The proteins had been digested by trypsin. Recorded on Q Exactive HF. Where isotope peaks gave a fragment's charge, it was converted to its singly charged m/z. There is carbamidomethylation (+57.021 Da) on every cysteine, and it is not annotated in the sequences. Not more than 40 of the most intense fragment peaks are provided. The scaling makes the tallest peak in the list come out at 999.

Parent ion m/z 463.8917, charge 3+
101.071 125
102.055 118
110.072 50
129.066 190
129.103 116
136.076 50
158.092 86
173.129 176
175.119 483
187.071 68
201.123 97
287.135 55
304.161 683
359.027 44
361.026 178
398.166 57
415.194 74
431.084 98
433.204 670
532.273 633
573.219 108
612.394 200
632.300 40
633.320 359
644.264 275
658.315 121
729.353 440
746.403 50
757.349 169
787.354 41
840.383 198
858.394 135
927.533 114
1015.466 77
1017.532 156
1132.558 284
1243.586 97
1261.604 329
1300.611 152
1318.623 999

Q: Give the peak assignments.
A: a2 (101.071), imm. E (102.055), b2 (129.066), y1-17 (158.092), internal TV-28 (173.129), y1 (175.119), internal GE (187.071), internal TV (201.123), y2-17 (287.135), y2 (304.161), y3-18 (415.194), y3 (433.204), y4 (532.273), y5 (633.320), b6 (644.264), a7 (729.353), y6 (746.403), b7 (757.349), b8-18 (840.383), b8 (858.394), y8 (1017.532), y9 (1132.558), y10-18 (1243.586), y10 (1261.604), y11-18 (1300.611), y11 (1318.623)

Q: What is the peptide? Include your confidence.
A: AGEDRDLTVEER (confidence 0.99)

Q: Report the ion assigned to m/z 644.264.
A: m/z 644.264 corresponds to b6, i.e. the first 6 residues (AGEDRD), charge 1+.

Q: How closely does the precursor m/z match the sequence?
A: The mass error is +0.1 ppm, as the calculated m/z is 463.8917.

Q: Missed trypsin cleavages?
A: 1 left uncut: after R5.